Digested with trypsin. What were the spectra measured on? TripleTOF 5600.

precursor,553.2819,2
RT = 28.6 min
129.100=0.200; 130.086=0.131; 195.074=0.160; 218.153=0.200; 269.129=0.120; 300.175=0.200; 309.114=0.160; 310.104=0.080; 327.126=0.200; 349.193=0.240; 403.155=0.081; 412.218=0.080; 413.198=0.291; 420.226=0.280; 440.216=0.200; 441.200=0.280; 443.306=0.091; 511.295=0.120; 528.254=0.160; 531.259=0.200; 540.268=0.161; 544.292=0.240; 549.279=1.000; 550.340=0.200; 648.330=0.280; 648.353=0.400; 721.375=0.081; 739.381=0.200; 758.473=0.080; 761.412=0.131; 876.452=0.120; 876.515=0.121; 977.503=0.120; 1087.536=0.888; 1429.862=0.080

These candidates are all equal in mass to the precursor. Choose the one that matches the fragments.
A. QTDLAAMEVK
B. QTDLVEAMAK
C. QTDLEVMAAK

Answer: B (QTDLVEAMAK). Matched fragment ions of the b and y series: 4 for A, 8 for B and 6 for C.

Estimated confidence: 99%
Peaks accounted for: y2 = 218.153, y3 = 349.193, y4 = 420.226, y5 = 549.279, y6 = 648.330, y7 = 761.412, y8 = 876.452, y9 = 977.503, y1-NH3 = 130.086, y5-H2O = 531.259, b3-H2O = 327.126, b4-H2O = 440.216, b4-NH3 = 441.200, b5-NH3 = 540.268